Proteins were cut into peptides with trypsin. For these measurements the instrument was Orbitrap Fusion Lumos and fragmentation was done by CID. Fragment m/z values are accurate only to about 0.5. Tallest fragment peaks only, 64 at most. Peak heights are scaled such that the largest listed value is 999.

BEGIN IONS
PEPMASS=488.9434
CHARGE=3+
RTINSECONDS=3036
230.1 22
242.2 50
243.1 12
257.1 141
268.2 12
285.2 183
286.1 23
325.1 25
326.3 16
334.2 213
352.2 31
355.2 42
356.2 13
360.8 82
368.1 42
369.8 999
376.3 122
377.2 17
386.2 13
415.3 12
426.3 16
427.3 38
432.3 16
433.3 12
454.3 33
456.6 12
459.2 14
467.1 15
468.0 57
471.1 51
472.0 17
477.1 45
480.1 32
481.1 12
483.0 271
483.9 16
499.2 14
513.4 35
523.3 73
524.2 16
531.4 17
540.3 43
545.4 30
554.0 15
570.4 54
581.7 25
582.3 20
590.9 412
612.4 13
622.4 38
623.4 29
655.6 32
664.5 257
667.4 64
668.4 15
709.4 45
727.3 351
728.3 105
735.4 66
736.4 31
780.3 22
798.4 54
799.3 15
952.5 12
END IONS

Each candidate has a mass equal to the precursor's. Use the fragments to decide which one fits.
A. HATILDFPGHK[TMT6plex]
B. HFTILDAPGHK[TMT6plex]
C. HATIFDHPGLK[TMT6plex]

Answer: B

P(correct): 0.99
Peak identities: y1 at 376.3, y2 at 513.4, y3 at 570.4, y4 at 667.4, y4^2+ at 334.2, y5^2+ at 369.8, y6^2+ at 427.3, y8^2+ at 540.3, y9^2+ at 590.9, y10^2+ at 664.5, b5 at 612.4, b6 at 727.3, b7 at 798.4, b9 at 952.5, b10^2+ at 545.4, b3-H2O at 368.1, b6-H2O at 709.4, a2 or y2^2+ at 257.1, b2 or y6^3+ at 285.2, y8^3+ or y5-H2O^2+ at 360.8, precursor-H2O^3+ at 483.0, y1 M+1 at 377.2, y4 M+1 at 668.4, b6 M+1 at 728.3, b7 M+1 at 799.3